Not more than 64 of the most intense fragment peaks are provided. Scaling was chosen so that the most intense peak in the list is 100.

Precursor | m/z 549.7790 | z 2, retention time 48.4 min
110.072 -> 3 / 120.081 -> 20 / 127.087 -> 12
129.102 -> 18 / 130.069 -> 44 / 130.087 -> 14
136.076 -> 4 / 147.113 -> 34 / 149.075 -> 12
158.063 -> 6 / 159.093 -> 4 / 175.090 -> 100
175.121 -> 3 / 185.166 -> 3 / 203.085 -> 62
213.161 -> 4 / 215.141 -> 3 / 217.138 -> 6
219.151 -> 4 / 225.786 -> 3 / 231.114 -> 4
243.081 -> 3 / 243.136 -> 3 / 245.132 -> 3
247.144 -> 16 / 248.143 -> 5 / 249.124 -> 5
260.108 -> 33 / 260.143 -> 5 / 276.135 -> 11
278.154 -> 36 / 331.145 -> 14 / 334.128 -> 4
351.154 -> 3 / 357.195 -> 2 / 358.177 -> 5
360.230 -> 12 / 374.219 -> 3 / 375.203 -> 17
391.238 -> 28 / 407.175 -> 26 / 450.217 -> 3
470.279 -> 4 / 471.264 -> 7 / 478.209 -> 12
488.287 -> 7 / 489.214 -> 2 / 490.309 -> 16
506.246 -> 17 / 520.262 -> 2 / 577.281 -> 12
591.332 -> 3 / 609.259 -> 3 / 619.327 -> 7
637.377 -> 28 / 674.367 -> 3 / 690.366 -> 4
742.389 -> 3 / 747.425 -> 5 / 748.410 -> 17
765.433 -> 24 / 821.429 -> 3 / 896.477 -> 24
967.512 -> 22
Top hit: MAMQFVIMK
Conf.: confident, 99%
Formula: C49H83N11O11S3
Calculated monoisotopic mass: 1097.5436 Da
Matched intensity: 76%
Bond coverage: 8 of 8
Observed mass: 1097.543 Da
Peak assignments: 120.081 immonium F, 129.102 y1-H2O, 130.087 y1-NH3, 147.113 y1, 175.090 a2, 185.166 int(VI-CO), 203.085 b2, 213.161 int(VI), 217.138 int(IM-CO), 219.151 int(FV-CO), 245.132 int(IM), 247.144 int(FV), 260.108 int(MQ), 260.143 y2-H2O, 276.135 int(QF), 278.154 y2, 331.145 int(AMQ), 334.128 b3, 360.230 int(FVI), 375.203 int(QFV), 391.238 y3, 407.175 int(MQF), 488.287 int(QFVI), 490.309 y4, 506.246 int(MQFV), 609.259 b5, 637.377 y5, 748.410 y6-NH3, 765.433 y6, 896.477 y7, 967.512 y8

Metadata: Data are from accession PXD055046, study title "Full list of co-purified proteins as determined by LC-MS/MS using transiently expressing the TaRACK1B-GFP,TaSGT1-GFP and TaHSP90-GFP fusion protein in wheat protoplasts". The sample is from Triticum aestivum. GFP-tagged wheat proteins TaRACK1B, TaSGT1 and TaHSP90 were transiently expressed in wheat protoplasts and immunoprecipitated to identify their co-purifying interacting proteins by LC-MS/MS. Each run holds the pull-down of one bait protein. Digest: trypsin. Which fragmentation method? HCD.